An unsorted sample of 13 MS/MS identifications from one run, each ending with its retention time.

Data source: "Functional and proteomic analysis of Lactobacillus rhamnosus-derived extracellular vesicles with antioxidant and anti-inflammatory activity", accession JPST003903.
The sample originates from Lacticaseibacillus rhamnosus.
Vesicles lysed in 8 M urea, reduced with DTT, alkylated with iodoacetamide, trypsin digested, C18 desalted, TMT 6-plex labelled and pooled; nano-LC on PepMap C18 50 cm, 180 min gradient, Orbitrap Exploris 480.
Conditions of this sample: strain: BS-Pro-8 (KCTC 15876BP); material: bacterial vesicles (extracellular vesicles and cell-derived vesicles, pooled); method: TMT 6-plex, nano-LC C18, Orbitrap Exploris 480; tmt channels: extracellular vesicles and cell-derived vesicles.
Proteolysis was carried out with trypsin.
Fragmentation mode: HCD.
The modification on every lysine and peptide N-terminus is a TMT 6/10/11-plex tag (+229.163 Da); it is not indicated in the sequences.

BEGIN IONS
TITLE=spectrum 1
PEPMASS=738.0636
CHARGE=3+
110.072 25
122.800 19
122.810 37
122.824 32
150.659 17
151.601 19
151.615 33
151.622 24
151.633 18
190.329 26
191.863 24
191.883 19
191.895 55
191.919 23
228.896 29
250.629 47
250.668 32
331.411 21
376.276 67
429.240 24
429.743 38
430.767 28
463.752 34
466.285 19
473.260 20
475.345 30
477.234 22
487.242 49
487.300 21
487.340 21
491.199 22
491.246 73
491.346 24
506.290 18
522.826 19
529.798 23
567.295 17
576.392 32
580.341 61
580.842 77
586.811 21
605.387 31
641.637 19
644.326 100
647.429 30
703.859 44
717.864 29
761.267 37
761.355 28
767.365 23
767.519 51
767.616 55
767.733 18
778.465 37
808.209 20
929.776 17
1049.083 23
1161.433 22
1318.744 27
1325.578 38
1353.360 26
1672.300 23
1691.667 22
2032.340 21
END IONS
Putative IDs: {"IVYHDSLDDFMATVK": "confident"}
Peak annotations: 376.276 -> y1; 475.345 -> y2; 576.392 -> y3; 647.429 -> y4; 778.465 -> y5; 605.387 -> b3; 429.240 -> b5^2; 586.811 -> b8^2; 644.326 -> b9^2; 717.864 -> b10^2; 463.752 -> b6-H2O^2; 110.072 -> imm. H
Elution time: 135.1 minutes

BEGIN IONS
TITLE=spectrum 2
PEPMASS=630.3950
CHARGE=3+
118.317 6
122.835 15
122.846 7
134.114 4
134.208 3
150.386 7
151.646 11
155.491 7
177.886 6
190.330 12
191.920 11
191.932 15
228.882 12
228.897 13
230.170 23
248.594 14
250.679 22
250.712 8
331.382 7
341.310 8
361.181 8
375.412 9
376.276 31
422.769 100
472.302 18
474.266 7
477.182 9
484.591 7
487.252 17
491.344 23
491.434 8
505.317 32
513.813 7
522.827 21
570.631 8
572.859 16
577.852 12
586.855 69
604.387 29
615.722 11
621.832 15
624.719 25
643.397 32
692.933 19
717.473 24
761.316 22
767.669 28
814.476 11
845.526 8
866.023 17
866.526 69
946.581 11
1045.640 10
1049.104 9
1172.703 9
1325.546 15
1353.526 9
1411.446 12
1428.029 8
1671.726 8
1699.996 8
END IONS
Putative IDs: {"AKADVTQLVEK": "confident"}
Peak annotations: 376.276 -> y1; 505.317 -> y2; 604.387 -> y3; 717.473 -> y4; 845.526 -> y5; 946.581 -> y6; 1045.640 -> y7; 422.769 -> b4^2; 472.302 -> b5^2; 522.827 -> b6^2; 1172.703 -> b7; 586.855 -> b7^2; 643.397 -> b8^2; 692.933 -> b9^2; 577.852 -> b7-H2O^2; 624.719 -> parent-NH3^3; 230.170 -> cleaved tag
Elution time: 101.5 minutes

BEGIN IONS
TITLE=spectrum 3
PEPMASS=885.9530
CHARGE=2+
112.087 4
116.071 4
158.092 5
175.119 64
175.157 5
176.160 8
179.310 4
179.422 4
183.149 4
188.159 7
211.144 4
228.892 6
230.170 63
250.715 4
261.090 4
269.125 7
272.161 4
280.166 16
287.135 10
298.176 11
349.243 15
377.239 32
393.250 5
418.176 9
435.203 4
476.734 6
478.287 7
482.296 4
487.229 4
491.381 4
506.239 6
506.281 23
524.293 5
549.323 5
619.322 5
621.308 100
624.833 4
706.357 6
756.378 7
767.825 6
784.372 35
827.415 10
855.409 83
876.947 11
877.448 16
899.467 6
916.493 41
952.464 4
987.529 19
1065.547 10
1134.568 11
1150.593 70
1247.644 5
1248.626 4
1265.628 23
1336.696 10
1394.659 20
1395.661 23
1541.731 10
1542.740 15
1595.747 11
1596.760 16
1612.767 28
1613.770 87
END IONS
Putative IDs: {"FEDYAPLSLAMER": "confident"}
Peak annotations: 175.119 -> y1; 435.203 -> y3; 506.239 -> y4; 619.322 -> y5; 706.357 -> y6; 916.493 -> y8; 987.529 -> y9; 1150.593 -> y10; 1265.628 -> y11; 1394.659 -> y12; 377.239 -> b1; 506.281 -> b2; 621.308 -> b3; 784.372 -> b4; 855.409 -> b5; 952.464 -> b6; 1065.547 -> b7; 1336.696 -> b10; 158.092 -> y1-NH3; 287.135 -> y2-NH3; 418.176 -> y3-NH3; 899.467 -> y8-NH3; 1134.568 -> b8-H2O; 1247.644 -> b9-H2O; 349.243 -> a1; 478.287 -> a2; 756.378 -> a4; 827.415 -> a5; 876.947 -> parent-H2O^2; 183.149 -> internal PL-CO; 211.144 -> internal PL; 261.090 -> internal ME; 272.161 -> internal SLA; 280.166 -> internal PLS-H2O; 298.176 -> internal PLS; 482.296 -> internal PLSLA; 112.087 -> imm. R-NH3; 230.170 -> cleaved tag; 877.448 -> parent-H2O^2+i; 1395.661 -> y12+i
Elution time: 137.9 minutes

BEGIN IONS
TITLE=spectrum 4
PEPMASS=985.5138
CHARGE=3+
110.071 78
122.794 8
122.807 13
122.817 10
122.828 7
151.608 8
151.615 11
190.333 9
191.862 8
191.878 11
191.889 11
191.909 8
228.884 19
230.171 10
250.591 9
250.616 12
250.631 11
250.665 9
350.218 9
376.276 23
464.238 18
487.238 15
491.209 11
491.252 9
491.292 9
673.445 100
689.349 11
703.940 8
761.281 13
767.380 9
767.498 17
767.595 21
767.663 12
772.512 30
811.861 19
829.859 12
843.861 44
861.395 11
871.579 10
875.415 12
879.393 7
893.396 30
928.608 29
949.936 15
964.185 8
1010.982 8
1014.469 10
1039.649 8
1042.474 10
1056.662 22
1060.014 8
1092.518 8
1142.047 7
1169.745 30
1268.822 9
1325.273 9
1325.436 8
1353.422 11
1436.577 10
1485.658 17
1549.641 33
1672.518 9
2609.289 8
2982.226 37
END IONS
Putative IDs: {"SM[Oxidation]PQADSDDDELHVIQGVVPSLK": "confident"}
Peak annotations: 376.276 -> y1; 673.445 -> y4; 772.512 -> y5; 871.579 -> y6; 928.608 -> y7; 1056.662 -> y8; 1169.745 -> y9; 1268.822 -> y10; 464.238 -> b2; 689.349 -> b4; 875.415 -> b6; 1436.577 -> b11; 1549.641 -> b12; 843.861 -> b13^2; 893.396 -> b14^2; 949.936 -> b15^2; 1042.474 -> b17^2; 1039.649 -> y8-NH3; 1485.658 -> b12-CH4SO; 964.185 -> parent-CH4SO^3; 350.218 -> internal LHV; 110.071 -> imm. H; 230.171 -> cleaved tag
Elution time: 126.4 minutes

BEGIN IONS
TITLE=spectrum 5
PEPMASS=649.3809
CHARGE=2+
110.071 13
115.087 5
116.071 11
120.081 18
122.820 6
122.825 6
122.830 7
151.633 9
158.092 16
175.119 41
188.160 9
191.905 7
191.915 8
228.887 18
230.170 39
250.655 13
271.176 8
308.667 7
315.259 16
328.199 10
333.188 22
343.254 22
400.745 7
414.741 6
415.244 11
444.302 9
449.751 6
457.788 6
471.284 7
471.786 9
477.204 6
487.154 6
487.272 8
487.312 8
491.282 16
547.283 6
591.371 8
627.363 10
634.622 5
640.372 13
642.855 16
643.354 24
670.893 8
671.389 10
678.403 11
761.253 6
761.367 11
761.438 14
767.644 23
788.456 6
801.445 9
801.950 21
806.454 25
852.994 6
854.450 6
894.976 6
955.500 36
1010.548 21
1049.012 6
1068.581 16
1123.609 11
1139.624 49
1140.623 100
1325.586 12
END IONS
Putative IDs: {"LTFSQFGLR": "confident"}
Peak annotations: 175.119 -> y1; 854.450 -> y7; 955.500 -> y8; 343.254 -> b1; 444.302 -> b2; 591.371 -> b3; 678.403 -> b4; 806.454 -> b5; 1010.548 -> b7; 158.092 -> y1-NH3; 271.176 -> y2-NH3; 328.199 -> y3-NH3; 788.456 -> b5-H2O; 315.259 -> a1; 640.372 -> parent-H2O^2; 120.081 -> imm. F; 230.170 -> cleaved tag
Elution time: 125.0 minutes

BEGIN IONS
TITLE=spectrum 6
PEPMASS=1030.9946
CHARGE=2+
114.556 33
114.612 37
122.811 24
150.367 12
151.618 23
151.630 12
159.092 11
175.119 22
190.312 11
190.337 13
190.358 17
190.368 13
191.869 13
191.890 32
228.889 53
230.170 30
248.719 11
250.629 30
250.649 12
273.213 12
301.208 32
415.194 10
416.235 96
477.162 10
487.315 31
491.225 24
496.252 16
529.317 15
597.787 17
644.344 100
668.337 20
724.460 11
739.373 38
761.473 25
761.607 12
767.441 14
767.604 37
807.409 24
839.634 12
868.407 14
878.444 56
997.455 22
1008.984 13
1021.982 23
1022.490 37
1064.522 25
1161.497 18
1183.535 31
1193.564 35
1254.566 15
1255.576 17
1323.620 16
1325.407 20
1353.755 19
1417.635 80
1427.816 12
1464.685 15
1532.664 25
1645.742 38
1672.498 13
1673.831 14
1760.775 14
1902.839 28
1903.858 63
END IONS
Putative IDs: {"ADIDYAWEEAATTYGR": "confident"}
Peak annotations: 175.119 -> y1; 496.252 -> y4; 668.337 -> y6; 739.373 -> y7; 868.407 -> y8; 997.455 -> y9; 1183.535 -> y10; 1254.566 -> y11; 1417.635 -> y12; 1532.664 -> y13; 1645.742 -> y14; 1760.775 -> y15; 301.208 -> b1; 416.235 -> b2; 529.317 -> b3; 644.344 -> b4; 807.409 -> b5; 878.444 -> b6; 1064.522 -> b7; 1193.564 -> b8; 1464.685 -> b11; 273.213 -> a1; 1021.982 -> parent-H2O^2; 159.092 -> imm. W; 230.170 -> cleaved tag; 1022.490 -> parent-H2O^2+i; 1255.576 -> y11+i
Elution time: 129.2 minutes

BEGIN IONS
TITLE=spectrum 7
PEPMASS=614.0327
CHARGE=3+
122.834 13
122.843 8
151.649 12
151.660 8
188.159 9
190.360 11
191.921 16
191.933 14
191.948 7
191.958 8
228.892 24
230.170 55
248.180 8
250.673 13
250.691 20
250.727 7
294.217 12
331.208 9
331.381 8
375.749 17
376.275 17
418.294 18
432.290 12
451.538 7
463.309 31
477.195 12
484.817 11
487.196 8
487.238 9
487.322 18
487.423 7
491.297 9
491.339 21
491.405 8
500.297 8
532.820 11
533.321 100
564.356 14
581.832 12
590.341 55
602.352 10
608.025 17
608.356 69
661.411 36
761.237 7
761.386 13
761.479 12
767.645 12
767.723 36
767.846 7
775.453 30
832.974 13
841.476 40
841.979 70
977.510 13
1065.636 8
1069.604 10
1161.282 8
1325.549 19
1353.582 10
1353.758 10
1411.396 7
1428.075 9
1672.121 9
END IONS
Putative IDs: {"KYLSDNPTSK": "confident"}
Peak annotations: 376.275 -> y1; 463.309 -> y2; 564.356 -> y3; 661.411 -> y4; 331.208 -> y4^2; 775.453 -> y5; 977.510 -> y7; 294.217 -> b1^2; 375.749 -> b2^2; 432.290 -> b3^2; 1065.636 -> b5; 533.321 -> b5^2; 590.341 -> b6^2; 581.832 -> b6-NH3^2; 608.025 -> parent-H2O^3; 608.356 -> parent-NH3^3; 230.170 -> cleaved tag
Elution time: 66.8 minutes

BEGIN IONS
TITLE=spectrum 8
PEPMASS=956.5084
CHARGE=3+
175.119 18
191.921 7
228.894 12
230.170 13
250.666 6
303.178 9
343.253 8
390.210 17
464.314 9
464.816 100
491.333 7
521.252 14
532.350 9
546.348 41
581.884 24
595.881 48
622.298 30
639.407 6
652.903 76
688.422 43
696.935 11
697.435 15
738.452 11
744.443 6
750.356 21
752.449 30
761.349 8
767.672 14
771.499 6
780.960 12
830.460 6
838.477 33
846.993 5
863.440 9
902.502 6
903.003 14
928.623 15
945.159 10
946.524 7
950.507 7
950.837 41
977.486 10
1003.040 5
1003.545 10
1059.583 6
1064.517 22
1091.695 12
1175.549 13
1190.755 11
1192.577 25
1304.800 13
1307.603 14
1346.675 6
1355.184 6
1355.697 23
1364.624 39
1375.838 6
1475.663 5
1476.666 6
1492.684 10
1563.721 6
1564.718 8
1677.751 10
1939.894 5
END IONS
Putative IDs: {"IKLDYVNAQGDQSNLQTMSQR": "confident"}
Peak annotations: 175.119 -> y1; 303.178 -> y2; 390.210 -> y3; 521.252 -> y4; 622.298 -> y5; 750.356 -> y6; 863.440 -> y7; 977.486 -> y8; 1064.517 -> y9; 1192.577 -> y10; 1307.603 -> y11; 1364.624 -> y12; 1492.684 -> y13; 1563.721 -> y14; 1677.751 -> y15; 1939.894 -> y17; 343.253 -> b1; 928.623 -> b4; 464.816 -> b4^2; 1091.695 -> b5; 546.348 -> b5^2; 1190.755 -> b6; 595.881 -> b6^2; 1304.800 -> b7; 652.903 -> b7^2; 1375.838 -> b8; 688.422 -> b8^2; 752.449 -> b9^2; 780.960 -> b10^2; 838.477 -> b11^2; 902.502 -> b12^2; 1003.040 -> b14^2; 1059.583 -> b15^2; 1175.549 -> y10-NH3; 1475.663 -> y13-NH3; 950.507 -> parent-H2O^3; 950.837 -> parent-NH3^3; 230.170 -> cleaved tag; 1003.545 -> b14^2+i; 1476.666 -> y13-NH3+i; 1564.718 -> y14+i
Elution time: 103.1 minutes

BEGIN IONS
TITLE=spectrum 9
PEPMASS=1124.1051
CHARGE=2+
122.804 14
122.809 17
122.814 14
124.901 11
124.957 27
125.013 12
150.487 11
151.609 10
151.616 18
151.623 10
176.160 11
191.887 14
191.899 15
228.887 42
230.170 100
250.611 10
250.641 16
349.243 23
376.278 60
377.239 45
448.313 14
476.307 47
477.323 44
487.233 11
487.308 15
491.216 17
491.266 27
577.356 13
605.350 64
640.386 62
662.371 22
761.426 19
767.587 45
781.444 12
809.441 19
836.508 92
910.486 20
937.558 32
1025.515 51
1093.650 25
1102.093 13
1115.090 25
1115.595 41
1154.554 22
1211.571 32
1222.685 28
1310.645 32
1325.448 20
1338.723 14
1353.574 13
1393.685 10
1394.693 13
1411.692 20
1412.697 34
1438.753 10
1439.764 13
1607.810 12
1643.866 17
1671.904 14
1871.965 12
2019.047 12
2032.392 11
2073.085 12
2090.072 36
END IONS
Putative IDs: {"FVEGFTDEGVTPVYTK": "confident"}
Peak annotations: 376.278 -> y1; 477.323 -> y2; 640.386 -> y3; 836.508 -> y5; 937.558 -> y6; 1093.650 -> y8; 1222.685 -> y9; 1438.753 -> y11; 377.239 -> b1; 476.307 -> b2; 605.350 -> b3; 662.371 -> b4; 809.441 -> b5; 910.486 -> b6; 1025.515 -> b7; 1154.554 -> b8; 1211.571 -> b9; 1310.645 -> b10; 1411.692 -> b11; 1607.810 -> b13; 1393.685 -> b11-H2O; 349.243 -> a1; 448.313 -> a2; 577.356 -> a3; 781.444 -> a5; 1115.090 -> parent-H2O^2; 1115.595 -> parent-NH3^2; 230.170 -> cleaved tag; 1394.693 -> b11-H2O+i; 1439.764 -> y11+i
Elution time: 130.8 minutes

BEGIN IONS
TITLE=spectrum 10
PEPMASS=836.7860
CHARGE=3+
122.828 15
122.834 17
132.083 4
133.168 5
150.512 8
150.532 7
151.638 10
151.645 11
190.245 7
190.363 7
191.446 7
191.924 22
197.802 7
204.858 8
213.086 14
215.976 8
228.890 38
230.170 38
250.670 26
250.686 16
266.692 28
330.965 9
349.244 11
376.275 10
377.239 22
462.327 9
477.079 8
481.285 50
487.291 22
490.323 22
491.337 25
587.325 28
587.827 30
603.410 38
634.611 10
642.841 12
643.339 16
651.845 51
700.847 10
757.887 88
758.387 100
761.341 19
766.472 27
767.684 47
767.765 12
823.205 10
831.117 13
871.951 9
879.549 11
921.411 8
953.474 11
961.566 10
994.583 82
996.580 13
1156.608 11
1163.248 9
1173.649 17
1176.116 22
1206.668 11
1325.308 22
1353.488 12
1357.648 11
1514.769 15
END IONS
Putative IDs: {"FLLYIDPDEPDSINDRK": "confident"}
Peak annotations: 376.275 -> y1; 266.692 -> y2^2; 961.566 -> y6; 481.285 -> y6^2; 1173.649 -> y8; 587.325 -> y8^2; 651.845 -> y9^2; 1514.769 -> y11; 757.887 -> y11^2; 871.951 -> y13^2; 953.474 -> y14^2; 377.239 -> b1; 490.323 -> b2; 603.410 -> b3; 766.472 -> b4; 879.549 -> b5; 994.583 -> b6; 1206.668 -> b8; 1156.608 -> y8-NH3; 642.841 -> y9-H2O^2; 643.339 -> y9-NH3^2; 700.847 -> y10-NH3^2; 349.244 -> a1; 462.327 -> a2; 831.117 -> parent-NH3^3; 213.086 -> internal DP; 230.170 -> cleaved tag; 587.827 -> y8^2+i; 758.387 -> y11^2+i
Elution time: 137.5 minutes

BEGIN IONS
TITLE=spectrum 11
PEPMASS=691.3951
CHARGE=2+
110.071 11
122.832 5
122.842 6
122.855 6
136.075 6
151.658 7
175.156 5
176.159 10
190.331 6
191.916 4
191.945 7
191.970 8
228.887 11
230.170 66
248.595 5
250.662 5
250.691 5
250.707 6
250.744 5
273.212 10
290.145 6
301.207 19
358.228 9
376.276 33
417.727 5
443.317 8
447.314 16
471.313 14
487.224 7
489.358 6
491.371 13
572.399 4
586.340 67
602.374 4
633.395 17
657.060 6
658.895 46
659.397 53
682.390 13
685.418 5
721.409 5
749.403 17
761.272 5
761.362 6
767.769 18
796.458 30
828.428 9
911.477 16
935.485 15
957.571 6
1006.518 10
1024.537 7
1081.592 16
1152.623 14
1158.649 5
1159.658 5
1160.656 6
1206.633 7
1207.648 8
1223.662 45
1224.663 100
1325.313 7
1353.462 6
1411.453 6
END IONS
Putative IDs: {"AGLDYWAK": "confident"}
Peak annotations: 376.276 -> y1; 447.314 -> y2; 633.395 -> y3; 796.458 -> y4; 911.477 -> y5; 1081.592 -> y7; 301.207 -> b1; 358.228 -> b2; 471.313 -> b3; 586.340 -> b4; 749.403 -> b5; 935.485 -> b6; 1006.518 -> b7; 273.212 -> a1; 443.317 -> a3; 721.409 -> a5; 682.390 -> parent-H2O^2; 136.075 -> imm. Y; 230.170 -> cleaved tag
Elution time: 103.8 minutes

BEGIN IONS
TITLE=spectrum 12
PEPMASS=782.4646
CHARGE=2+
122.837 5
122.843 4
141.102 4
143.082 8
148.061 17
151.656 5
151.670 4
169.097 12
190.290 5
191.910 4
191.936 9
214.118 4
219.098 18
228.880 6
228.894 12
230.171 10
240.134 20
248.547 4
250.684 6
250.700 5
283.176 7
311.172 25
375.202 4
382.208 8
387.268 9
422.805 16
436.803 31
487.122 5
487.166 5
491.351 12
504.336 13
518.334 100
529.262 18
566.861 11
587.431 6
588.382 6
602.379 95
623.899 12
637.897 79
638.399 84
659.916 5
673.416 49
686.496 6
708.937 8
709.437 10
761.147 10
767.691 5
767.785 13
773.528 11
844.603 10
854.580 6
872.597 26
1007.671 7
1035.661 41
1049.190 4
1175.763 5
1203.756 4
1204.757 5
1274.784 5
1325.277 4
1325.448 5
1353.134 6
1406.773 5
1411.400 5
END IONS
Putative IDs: {"KVSVYPAAAAE": "confident"}
Peak annotations: 148.061 -> y1; 219.098 -> y2; 529.262 -> y6; 587.431 -> b1; 686.496 -> b2; 773.528 -> b3; 872.597 -> b4; 1035.661 -> b5; 518.334 -> b5^2; 566.861 -> b6^2; 1203.756 -> b7; 602.379 -> b7^2; 1274.784 -> b8; 637.897 -> b8^2; 673.416 -> b9^2; 708.937 -> b10^2; 854.580 -> b4-H2O; 844.603 -> a4; 1007.671 -> a5; 1175.763 -> a7; 141.102 -> internal PA-CO; 143.082 -> internal AA; 169.097 -> internal PA; 214.118 -> internal AAA; 240.134 -> internal PAA; 311.172 -> internal PAAA; 382.208 -> internal PAAAA; 230.171 -> cleaved tag; 638.399 -> b8^2+i; 709.437 -> b10^2+i
Elution time: 78.9 minutes

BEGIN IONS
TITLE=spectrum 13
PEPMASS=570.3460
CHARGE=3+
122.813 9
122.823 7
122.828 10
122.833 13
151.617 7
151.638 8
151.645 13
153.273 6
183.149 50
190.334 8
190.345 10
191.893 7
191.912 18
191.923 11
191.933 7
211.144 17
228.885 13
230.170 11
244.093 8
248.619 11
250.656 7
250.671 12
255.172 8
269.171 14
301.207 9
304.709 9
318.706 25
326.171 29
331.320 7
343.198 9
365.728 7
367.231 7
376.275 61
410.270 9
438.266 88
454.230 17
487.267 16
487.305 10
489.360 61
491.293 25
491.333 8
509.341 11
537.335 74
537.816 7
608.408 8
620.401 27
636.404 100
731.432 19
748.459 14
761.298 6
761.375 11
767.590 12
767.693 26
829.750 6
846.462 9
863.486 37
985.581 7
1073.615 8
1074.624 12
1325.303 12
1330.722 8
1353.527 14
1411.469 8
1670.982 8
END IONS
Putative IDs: {"AHVVPIDQMIK": "confident"}
Peak annotations: 376.275 -> y1; 489.360 -> y2; 620.401 -> y3; 748.459 -> y4; 863.486 -> y5; 1073.615 -> y7; 301.207 -> b1; 438.266 -> b2; 537.335 -> b3; 269.171 -> b3^2; 636.404 -> b4; 318.706 -> b4^2; 367.231 -> b5^2; 731.432 -> y4-NH3; 846.462 -> y5-NH3; 410.270 -> a2; 509.341 -> a3; 608.408 -> a4; 183.149 -> internal PI-CO; 211.144 -> internal PI; 244.093 -> internal DQ; 326.171 -> internal PID; 454.230 -> internal PIDQ; 230.170 -> cleaved tag
Elution time: 97.3 minutes